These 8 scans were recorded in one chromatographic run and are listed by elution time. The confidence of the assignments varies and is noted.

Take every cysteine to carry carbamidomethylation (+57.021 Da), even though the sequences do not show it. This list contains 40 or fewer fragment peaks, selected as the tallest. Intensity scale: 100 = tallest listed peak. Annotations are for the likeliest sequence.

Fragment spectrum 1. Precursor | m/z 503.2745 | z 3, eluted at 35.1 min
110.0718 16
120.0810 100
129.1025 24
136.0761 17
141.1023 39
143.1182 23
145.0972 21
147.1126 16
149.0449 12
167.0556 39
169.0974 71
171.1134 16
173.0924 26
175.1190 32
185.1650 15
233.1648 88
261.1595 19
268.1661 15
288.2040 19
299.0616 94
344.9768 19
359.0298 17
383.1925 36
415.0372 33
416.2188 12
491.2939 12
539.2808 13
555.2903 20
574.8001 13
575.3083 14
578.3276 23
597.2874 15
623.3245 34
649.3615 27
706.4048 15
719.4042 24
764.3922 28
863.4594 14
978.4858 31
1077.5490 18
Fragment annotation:
ion	m/z
y1	147.1126
y4	491.2939
y5	578.3276
y6	649.3615
y7	764.3922
y8	863.4594
y9	978.4858
y10	1077.5490
y10^2	539.2808
y11^2	574.8001
y12^2	623.3245
b2	261.1595
y1-H2O	129.1025
a2	233.1648
int PAV	268.1661
int PAVD	383.1925
int PAVDVD	597.2874
F immonium	120.0810
Top hit: IFPAVDVDASSTRK as its M+2 isotope
ID confidence: 99%
PTMs: none; Bonds covered: 10 of 13; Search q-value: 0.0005

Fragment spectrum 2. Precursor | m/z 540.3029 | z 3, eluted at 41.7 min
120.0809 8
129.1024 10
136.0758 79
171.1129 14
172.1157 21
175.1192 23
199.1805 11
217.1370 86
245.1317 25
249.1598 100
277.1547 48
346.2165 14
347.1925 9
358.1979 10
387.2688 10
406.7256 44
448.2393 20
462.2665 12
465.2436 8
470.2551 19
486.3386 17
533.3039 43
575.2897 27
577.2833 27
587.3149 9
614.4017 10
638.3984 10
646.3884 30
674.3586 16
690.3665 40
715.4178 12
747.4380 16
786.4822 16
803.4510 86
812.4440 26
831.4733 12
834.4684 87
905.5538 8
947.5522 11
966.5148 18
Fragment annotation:
ion	m/z
y1	175.1192
y5	575.2897
y6	674.3586
b4	465.2436
b8	831.4733
Top hit: LDHVPVVAIVGQTNR as its M+1 isotope
ID confidence: 70%
Alternative assignments: other, probability 30%

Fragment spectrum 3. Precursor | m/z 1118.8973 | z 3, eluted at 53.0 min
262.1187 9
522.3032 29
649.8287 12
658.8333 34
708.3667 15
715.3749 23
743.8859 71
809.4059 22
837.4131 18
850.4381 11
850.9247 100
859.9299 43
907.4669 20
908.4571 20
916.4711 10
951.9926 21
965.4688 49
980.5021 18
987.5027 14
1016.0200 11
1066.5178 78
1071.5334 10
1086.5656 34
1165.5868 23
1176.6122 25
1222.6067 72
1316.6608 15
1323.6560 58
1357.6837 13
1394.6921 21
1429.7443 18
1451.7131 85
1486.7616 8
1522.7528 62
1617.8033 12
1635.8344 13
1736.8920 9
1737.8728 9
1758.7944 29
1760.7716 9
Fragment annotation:
ion	m/z
y4	522.3032
y6	708.3667
y7	837.4131
y9	965.4688
y10	1066.5178
y11	1165.5868
y12	1222.6067
y13	1323.6560
y14	1394.6921
y15	1451.7131
y16	1522.7528
y17	1635.8344
y18	1736.8920
b8	850.4381
b9	987.5027
b10	1086.5656
b12	1316.6608
b12^2	658.8333
b13	1429.7443
b13^2	715.3749
b14	1486.7616
b14^2	743.8859
b15	1617.8033
b15^2	809.4059
b16^2	859.9299
b17^2	916.4711
b18^2	951.9926
b19^2	980.5021
b20^2	1016.0200
b12-H2O^2	649.8287
b16-H2O^2	850.9247
b17-H2O^2	907.4669
Top hit: LLSAEHAQHVTELGMTIAGATGVTGAEADLAYR as its M+1 isotope
ID confidence: 99%
PTMs: none; Bonds covered: 19 of 32; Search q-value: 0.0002

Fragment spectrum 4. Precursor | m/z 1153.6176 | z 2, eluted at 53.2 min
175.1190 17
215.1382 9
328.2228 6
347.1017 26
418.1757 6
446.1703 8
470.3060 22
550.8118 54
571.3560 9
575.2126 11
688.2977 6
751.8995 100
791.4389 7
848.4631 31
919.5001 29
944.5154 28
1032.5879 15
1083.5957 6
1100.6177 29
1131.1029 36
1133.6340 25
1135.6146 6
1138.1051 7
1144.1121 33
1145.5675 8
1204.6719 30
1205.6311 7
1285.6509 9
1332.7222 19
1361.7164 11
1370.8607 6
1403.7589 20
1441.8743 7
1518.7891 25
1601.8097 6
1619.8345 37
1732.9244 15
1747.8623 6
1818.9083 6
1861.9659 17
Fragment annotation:
ion	m/z
y1	175.1190
y10	944.5154
y11	1100.6177
y11^2	550.8118
y15^2	751.8995
b2	215.1382
b3	328.2228
b13	1361.7164
y11-NH3	1083.5957
y13-NH3	1285.6509
y17-NH3	1747.8623
y18-NH3	1818.9083
prec-H2O^2	1144.1121
Top hit: TLLAAAFDTVSDRPGSAVITSGR as its M+1 isotope
ID confidence: 90%
PTMs: none; Bonds covered: 6 of 22; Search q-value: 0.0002

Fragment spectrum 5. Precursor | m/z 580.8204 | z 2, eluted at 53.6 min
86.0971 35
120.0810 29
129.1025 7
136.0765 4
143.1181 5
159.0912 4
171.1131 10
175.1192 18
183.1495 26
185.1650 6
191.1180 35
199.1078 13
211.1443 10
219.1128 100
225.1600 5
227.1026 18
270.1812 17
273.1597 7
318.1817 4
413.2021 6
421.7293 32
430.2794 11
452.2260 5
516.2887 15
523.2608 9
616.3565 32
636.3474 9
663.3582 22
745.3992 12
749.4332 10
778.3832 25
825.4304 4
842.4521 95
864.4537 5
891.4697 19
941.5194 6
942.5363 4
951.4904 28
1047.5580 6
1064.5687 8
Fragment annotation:
ion	m/z
y1	175.1192
y4	430.2794
y5	616.3565
y6	745.3992
y7	842.4521
y7^2	421.7293
y8	941.5194
b2	219.1128
b3	318.1817
y7-NH3	825.4304
a2	191.1180
int AV-CO	143.1181
int AV	171.1131
int PE-CO	199.1078
int PE	227.1026
F immonium	120.0810
W immonium	159.0912
Top hit: FAVPEWGVVR as its M+1 isotope
ID confidence: 99%
PTMs: none; Bonds covered: 6 of 9; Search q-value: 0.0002

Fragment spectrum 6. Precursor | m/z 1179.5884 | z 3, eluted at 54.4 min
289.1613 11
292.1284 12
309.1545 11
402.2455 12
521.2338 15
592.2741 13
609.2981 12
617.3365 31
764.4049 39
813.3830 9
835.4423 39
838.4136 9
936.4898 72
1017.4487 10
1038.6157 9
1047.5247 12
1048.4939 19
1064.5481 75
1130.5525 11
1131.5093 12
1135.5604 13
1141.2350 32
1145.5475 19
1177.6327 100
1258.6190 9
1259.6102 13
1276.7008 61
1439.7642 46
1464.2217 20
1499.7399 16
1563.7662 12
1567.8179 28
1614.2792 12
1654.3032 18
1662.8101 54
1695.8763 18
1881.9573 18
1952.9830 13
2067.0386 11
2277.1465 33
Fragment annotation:
ion	m/z
y2	289.1613
y3	402.2455
y5	617.3365
y6	764.4049
y7	835.4423
y8	936.4898
y9	1064.5481
y10	1177.6327
y11	1276.7008
y12	1439.7642
y13	1567.8179
y14	1695.8763
y16	1881.9573
y17	1952.9830
y18	2067.0386
y20	2277.1465
y26^2	1464.2217
y27^2	1499.7399
y29^2	1563.7662
y30^2	1614.2792
y31^2	1662.8101
y32^3	1141.2350
b3	309.1545
b7	609.2981
b9	813.3830
y9-NH3	1047.5247
y31-NH3^2	1654.3032
b3-NH3	292.1284
b6-NH3	521.2338
b7-NH3	592.2741
Top hit: NPPTGAAGFSCAKPINAGEQQYVLQTAFSQLNR as its M+1 isotope
ID confidence: 99%
PTMs: only the fixed ones; Bonds covered: 23 of 32; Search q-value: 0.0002

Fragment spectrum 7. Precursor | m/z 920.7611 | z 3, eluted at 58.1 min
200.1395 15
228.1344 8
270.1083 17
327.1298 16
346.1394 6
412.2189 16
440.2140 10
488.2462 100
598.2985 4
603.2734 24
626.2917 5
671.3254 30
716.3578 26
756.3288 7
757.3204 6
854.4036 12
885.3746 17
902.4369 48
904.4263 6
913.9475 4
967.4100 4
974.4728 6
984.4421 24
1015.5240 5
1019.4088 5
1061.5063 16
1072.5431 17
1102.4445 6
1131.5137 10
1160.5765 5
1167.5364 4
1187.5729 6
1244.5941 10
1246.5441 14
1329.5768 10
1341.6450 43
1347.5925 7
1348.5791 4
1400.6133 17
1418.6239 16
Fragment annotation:
ion	m/z
y4	488.2462
y5	603.2734
y6	716.3578
y7	902.4369
y8	1015.5240
y9	1072.5431
y10	1187.5729
y11	1244.5941
y12	1341.6450
y12^2	671.3254
b2	228.1344
b6	756.3288
b7	885.3746
b8	984.4421
b9	1131.5137
b10	1246.5441
b11	1347.5925
b12	1418.6239
b8-NH3	967.4100
b11-H2O	1329.5768
b12-H2O	1400.6133
a2	200.1395
int PGD	270.1083
int PGDG	327.1298
int PGDGL	440.2140
int PGDGLW	626.2917
Top hit: NLDEFHEVFDTAPGDGLWLDPTDR as its M+1 isotope
ID confidence: 99%
PTMs: none; Bonds covered: 16 of 23; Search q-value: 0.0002

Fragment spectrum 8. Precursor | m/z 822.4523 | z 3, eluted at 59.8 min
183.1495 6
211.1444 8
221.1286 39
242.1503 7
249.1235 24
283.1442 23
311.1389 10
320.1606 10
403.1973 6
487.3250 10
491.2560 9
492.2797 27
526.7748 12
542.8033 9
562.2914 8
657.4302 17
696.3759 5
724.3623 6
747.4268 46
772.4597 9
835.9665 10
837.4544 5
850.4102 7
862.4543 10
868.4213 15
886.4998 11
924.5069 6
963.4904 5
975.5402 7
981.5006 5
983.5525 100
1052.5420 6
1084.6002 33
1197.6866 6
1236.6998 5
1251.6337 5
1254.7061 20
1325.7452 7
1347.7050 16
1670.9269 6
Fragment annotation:
ion	m/z
y7	747.4268
y8	862.4543
y9	975.5402
y13	1347.7050
y16	1670.9269
y16^2	835.9665
b2	311.1389
a2	283.1442
int AGL	242.1503
Top hit: YFAGLVAAPLLGSDLLDPAGHLRP as its M+2 isotope
ID confidence: 90%
PTMs: none; Bonds covered: 6 of 23; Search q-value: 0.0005

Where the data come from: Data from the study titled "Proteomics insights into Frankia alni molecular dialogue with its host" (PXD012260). Organism of origin: Frankia alni ACN14a. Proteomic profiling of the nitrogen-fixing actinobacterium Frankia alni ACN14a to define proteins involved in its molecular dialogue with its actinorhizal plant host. Sample conditions: strain: ACN14a. The protease here was trypsin. The spectra were recorded on Q Exactive.